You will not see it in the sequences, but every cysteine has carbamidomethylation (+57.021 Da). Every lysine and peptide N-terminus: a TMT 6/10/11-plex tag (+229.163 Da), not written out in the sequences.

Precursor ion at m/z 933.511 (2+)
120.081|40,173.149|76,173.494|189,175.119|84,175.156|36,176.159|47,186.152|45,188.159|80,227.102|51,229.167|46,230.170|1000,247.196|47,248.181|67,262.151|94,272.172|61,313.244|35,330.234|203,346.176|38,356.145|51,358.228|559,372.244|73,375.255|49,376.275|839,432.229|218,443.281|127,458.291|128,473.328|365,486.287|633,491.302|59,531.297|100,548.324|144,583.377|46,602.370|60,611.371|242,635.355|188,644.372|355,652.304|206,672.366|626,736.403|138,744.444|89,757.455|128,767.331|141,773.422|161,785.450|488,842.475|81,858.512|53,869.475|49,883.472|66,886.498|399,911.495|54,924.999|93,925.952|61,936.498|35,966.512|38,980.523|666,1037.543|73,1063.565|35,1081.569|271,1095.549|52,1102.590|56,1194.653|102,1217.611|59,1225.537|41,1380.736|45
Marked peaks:
mz,ion
376.275,y_1 +K
491.302,y_2 +D
548.324,y_3 +G
635.355,y_4 +S
736.403,y_5 +T
883.472,y_6 +F
980.523,y_7 +P
1081.569,y_8 +T
1194.653,y_9 +I
1380.736,y_10 +W
358.228,b_1 +Q
486.287,b_2 +Q
672.366,b_3 +W
785.450,b_4 +I
886.498,b_5 +T
531.297,y_3-NH3
1063.565,y_8-H2O
869.475,b_5-NH3
330.234,a_1
458.291,a_2
644.372,a_3
757.455,a_4
924.999,p-NH3(2+)
346.176,int(TPF)
120.081,Imm-F
230.170,whole tag
Candidate sequences: {"QQWITPFTSGDK": 0.99}
Mods: only the fixed ones
Formula: C80[13C]8H134N18[15N]2O24
Theoretical neutral mass: 1865.0089 Da
Explained intensity: 69%
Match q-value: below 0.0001
Order taken from the database: none
Probably mixed in: AAAPAPEEELDECEQALAAEPK, charge 3, m/z 933.14; its peaks: b_2 372.244, b_3 443.281, y_2 473.328, y_3 602.370, b_5 611.371, y_5 744.444, b_8 966.512, b_9 1095.549

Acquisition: Sampled organism(s): Sus scrofa domesticus. Recorded for this sample: strain: Large White; material: myocardial tissue. The protein sample was treated with trypsin for digestion. Data were collected with HCD fragmentation on Orbitrap Fusion.